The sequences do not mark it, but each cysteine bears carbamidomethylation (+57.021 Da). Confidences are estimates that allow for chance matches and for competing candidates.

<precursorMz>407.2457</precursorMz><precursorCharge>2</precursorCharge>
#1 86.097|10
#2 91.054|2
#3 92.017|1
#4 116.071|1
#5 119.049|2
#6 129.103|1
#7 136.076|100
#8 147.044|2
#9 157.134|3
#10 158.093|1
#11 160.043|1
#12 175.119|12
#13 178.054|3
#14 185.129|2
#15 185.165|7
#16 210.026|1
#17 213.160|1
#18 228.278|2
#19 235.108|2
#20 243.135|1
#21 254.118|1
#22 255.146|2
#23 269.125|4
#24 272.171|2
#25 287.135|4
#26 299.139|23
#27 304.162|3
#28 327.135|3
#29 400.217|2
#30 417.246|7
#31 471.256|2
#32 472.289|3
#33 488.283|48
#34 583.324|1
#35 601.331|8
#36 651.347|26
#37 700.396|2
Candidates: {"LVETVPR": 0.99}
PTMs: none | Calculated monoisotopic mass: 812.4756 Da | Share of listed intensity explained: 17% | Bond coverage: 5 of 6 | Neutral mass: 812.477 Da | Order not fixed by the main ion series: T4-V5
Assigned peaks:
86.097  immonium L/I
158.093  y1-NH3
175.119  y1
185.165  a2
213.160  b2
255.146  y2-NH3
272.171  y2
472.289  y4
583.324  y5-H2O
601.331  y5
700.396  y6

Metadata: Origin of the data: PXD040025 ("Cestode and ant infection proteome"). The sample derives from Temnothorax nylanderi. Proteolysis: trypsin. Acquisition: HCD on Q Exactive HF.